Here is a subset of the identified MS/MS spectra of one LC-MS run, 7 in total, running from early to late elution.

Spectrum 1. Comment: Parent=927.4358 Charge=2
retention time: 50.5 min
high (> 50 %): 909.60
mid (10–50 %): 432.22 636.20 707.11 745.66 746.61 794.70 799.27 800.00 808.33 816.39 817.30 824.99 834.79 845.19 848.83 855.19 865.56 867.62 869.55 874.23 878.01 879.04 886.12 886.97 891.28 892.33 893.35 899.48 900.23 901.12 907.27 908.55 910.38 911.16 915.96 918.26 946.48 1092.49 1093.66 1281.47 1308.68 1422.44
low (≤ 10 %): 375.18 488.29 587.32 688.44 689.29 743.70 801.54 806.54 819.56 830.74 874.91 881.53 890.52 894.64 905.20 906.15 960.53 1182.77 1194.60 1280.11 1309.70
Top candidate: GQSSGQDTFEGATVLEAR with an M+1 precursor (0.98)
Chemical formula: C76H121N23O31
Order not fixed by the main ion series: G1-Q6, D7-T8, G11-A12, E16-R18
Ion assignments:
m/z 375.18: y3
m/z 488.29: y4
m/z 587.32: y5
m/z 688.44: y6
m/z 816.39: y8
m/z 1092.49: y10
m/z 1308.68: y12
m/z 908.55: b9
m/z 891.28: b9-NH3
m/z 817.30: y8+i
m/z 892.33: b9-NH3+i
m/z 1093.66: y10+i
m/z 1309.70: y12+i

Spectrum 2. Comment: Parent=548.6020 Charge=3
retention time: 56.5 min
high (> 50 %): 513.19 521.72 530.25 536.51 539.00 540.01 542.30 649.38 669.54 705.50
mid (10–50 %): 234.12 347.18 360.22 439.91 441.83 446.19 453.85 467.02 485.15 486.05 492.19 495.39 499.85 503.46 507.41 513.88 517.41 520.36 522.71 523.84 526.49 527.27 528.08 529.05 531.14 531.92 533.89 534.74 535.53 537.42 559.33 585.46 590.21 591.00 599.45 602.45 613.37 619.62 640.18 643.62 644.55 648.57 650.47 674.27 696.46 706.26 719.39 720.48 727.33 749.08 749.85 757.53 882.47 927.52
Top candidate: RTDWDSYC(+57.02)LVLSK with an M+1 precursor (0.99)
Chemical formula: C72H111N19O23S
Order not fixed by the main ion series: R1-D5, C8-L9
Ion assignments:
m/z 234.12: y2
m/z 347.18: y3
m/z 446.19: y4
m/z 719.39: y6
m/z 360.22: y6^2
m/z 882.47: y7
m/z 441.83: y7^2
m/z 485.15: y8^2
m/z 674.27: b5
m/z 599.45: b9^2
m/z 648.57: b10^2
m/z 705.50: b11^2
m/z 749.08: b12^2
m/z 696.46: b11-H2O^2
m/z 559.33: y5 or b4
m/z 720.48: y6+i

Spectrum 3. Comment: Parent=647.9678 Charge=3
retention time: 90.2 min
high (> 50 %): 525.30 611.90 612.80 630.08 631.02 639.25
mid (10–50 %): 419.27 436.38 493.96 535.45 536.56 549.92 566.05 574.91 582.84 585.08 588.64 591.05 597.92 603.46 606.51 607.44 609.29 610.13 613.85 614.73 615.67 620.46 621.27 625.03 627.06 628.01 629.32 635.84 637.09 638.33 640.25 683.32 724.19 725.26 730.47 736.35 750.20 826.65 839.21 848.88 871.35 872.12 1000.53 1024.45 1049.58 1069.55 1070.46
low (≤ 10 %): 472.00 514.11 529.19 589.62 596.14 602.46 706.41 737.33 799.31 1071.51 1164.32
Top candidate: FLVNYVDFAFDDFGDR with an M+2 precursor (0.85); else another sequence or form (0.15)
Chemical formula: C92H122N20O27
Order not fixed by the main ion series: F1-V6, D7-F8, D12-R16
Ion assignments:
m/z 609.29: y5
m/z 724.19: y6
m/z 871.35: y7
m/z 436.38: y7^2
m/z 472.00: y8^2
m/z 736.35: b6
m/z 1069.55: b9
m/z 535.45: b9^2
m/z 610.13: y5+i

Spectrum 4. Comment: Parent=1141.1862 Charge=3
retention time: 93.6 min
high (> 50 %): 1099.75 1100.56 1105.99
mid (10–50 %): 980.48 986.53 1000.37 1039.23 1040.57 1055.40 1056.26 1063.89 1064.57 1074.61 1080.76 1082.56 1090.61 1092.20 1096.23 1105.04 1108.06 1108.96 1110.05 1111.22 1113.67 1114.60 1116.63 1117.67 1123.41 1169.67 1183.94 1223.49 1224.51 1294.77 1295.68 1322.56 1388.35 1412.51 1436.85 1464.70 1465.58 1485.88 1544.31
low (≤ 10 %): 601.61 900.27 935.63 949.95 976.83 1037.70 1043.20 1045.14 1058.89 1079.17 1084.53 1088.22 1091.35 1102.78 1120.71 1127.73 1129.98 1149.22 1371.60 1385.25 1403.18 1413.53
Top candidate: FGPYFC(+57.02)QPIIAGLGQDDEPFIC(+57.02)TMDC(+57.02)IGAK with an M+1 precursor (0.85); else another sequence or form (0.15)
Chemical formula: C152H226N36O46S4
Order not fixed by the main ion series: F1-Q7, P8-I10, G12-L13, G14-E18, P19-I21, C22-K30
Ion assignments:
m/z 1055.40: y9
m/z 1412.51: y12
m/z 1063.89: y19^2
m/z 1099.75: y20^2
m/z 900.27: b7
m/z 1223.49: b10
m/z 1294.77: b11
m/z 1464.70: b13
m/z 1183.94: b21^2
m/z 1056.26: y9+i
m/z 1295.68: b11+i
m/z 1413.53: y12+i

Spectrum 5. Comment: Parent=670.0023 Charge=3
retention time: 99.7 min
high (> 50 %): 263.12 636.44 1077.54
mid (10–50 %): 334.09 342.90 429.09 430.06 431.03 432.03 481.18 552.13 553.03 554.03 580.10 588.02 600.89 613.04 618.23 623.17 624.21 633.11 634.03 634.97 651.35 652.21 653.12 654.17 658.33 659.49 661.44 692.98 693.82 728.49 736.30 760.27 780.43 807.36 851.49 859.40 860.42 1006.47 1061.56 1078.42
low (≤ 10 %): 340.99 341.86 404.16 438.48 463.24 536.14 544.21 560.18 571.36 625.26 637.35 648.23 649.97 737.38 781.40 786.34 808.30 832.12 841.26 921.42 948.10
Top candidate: LFEIDPDGTVLALADMMR with an M+1 precursor (0.90)
Chemical formula: C88H143N21O28S2
Order not fixed by the main ion series: L1-D5, P6-V10, D15-M16, M17-R18
Ion assignments:
m/z 552.13: y4
m/z 623.17: y5
m/z 736.30: y6
m/z 807.36: y7
m/z 404.16: y7^2
m/z 618.23: b5
m/z 544.21: b10^2
m/z 600.89: b11^2
m/z 636.44: b12^2
m/z 692.98: b13^2
m/z 728.49: b14^2
m/z 851.49: b16^2
m/z 553.03: y4+i
m/z 737.38: y6+i
m/z 808.30: y7+i

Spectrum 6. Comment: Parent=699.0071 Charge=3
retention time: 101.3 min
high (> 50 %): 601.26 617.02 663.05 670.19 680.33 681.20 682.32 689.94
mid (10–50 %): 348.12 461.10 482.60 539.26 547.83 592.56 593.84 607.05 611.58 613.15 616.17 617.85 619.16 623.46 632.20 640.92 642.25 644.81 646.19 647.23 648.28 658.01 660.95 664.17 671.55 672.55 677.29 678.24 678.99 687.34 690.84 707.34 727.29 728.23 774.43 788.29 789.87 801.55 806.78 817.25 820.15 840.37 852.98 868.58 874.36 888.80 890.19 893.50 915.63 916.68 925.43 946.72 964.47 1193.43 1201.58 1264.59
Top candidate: LADAMVTWIEAWDMLNSK with an M+1 precursor (0.90)
Chemical formula: C94H144N22O28S2
Order not fixed by the main ion series: L1-E10, D13-M14, N16-K18
Ion assignments:
m/z 348.12: y3
m/z 461.10: y4
m/z 707.34: y6
m/z 893.50: y7
m/z 964.47: y8
m/z 1201.58: b11
m/z 817.25: b14^2
m/z 874.36: b15^2
m/z 592.56: b11-H2O^2 or y5
m/z 601.26: b6 or b11^2

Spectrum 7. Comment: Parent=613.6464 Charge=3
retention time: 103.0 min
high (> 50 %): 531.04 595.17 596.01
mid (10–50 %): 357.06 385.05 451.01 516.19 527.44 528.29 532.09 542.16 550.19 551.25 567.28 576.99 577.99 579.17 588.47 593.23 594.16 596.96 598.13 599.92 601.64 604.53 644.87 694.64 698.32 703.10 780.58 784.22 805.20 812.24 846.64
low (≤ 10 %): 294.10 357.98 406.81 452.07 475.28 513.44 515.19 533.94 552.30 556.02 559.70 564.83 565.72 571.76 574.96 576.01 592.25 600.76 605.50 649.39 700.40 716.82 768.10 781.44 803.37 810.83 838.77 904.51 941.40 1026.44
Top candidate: LDEAIEILEYVVEM(+15.99)R with an M+1 precursor (0.90)
Chemical formula: C81H132N18O28S
Order not fixed by the main ion series: L1-D2, E3-I5, E6-I7, E13-R15
Ion assignments:
m/z 451.01: y3
m/z 550.19: y4
m/z 812.24: y6
m/z 406.81: y6^2
m/z 941.40: y7
m/z 805.20: y13^2
m/z 542.16: b5
m/z 784.22: b7
m/z 1026.44: b9
m/z 595.17: b10^2
m/z 644.87: b11^2

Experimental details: Digestion: trypsin. Fragmentation used: CID. Fragments were measured at unit resolution, so match them within 0.5 m/z.